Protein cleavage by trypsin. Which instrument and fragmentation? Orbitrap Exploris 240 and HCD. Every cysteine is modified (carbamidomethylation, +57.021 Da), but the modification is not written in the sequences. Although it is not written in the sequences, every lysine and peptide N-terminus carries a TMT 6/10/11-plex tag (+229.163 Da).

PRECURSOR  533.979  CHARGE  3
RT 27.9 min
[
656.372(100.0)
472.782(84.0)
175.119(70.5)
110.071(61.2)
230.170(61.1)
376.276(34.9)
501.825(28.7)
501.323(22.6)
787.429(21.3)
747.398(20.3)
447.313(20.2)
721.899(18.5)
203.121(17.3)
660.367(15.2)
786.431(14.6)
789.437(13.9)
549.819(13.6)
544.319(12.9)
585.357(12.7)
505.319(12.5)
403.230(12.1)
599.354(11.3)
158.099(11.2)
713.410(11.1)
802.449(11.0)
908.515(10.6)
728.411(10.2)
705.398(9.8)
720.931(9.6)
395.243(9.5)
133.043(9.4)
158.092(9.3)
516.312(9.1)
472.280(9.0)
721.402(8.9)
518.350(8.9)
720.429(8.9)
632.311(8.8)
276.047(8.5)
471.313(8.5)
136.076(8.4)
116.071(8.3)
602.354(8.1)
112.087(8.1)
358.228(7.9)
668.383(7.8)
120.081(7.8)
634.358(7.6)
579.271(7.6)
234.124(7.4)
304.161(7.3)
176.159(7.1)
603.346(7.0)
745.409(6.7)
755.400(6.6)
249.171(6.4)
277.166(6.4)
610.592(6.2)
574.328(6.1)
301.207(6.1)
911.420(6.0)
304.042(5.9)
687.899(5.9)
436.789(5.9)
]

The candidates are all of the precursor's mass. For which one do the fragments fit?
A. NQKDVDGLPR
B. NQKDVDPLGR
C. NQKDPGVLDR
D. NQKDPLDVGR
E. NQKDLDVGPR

Answer: C

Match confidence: 0.98
Peaks accounted for:
- immonium R-NH3, 112.087
- y1-NH3, 158.092
- y1, 175.119
- whole tag, 230.170
- y3, 403.230
- b4²⁺, 472.782
- b6²⁺, 549.819
- b7²⁺, 599.354
- y6, 656.372
- b9²⁺, 713.410